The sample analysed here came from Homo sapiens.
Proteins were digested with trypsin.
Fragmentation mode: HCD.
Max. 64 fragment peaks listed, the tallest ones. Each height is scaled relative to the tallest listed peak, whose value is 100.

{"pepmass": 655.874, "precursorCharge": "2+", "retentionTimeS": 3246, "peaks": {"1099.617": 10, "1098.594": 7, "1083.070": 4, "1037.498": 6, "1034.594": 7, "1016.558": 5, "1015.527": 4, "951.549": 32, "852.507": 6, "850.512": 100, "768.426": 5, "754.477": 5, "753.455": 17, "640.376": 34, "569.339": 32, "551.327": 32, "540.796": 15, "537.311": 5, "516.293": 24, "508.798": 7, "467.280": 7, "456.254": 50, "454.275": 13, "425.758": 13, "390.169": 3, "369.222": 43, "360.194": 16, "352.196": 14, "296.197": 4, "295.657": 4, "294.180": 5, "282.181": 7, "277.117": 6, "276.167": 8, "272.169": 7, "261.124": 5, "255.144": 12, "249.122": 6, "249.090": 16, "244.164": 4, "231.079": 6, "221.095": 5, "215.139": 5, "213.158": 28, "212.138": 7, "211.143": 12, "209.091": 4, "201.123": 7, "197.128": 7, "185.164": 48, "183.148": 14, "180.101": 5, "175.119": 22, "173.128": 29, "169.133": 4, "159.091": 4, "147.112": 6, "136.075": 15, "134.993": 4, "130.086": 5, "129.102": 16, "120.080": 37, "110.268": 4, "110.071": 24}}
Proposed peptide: VLM[Oxidation]TPLALSPPR, high, 99%
Molecular formula: C59H103N15O16S | Calculated monoisotopic mass: 1309.7428 Da | Explained intensity: 70% | Protein: Sex comb on midleg-like protein 4 (SCML4, Q8N228) | Location: 57-68 | Protein's organism: Homo sapiens | Observed mass: 1309.733 Da | Order not shown by the fragments: V1-L2
Fragment ions:
int. LS-CO	173.128
y1	175.119
int. PL-CO	183.148
a2	185.164
int. LS	201.123
int. PL	211.143
b2	213.158
int. M[Oxidation]T-CO	221.095
int. M[Oxidation]T-H2O	231.079
int. M[Oxidation]T	249.090
y2-NH3	255.144
int. LM[Oxidation]	261.124
y2	272.169
int. PLA	282.181
b3-CH4SO	296.197
y3-NH3	352.196
b3	360.194
y3	369.222
y8²⁺	425.758
y4	456.254
y9-H2O²⁺	467.280
y10-H2O²⁺	540.796
y5-H2O	551.327
y5	569.339
y6	640.376
y7	753.455
y8	850.512
y9	951.549
y10-CH4SO	1034.594
y10	1098.594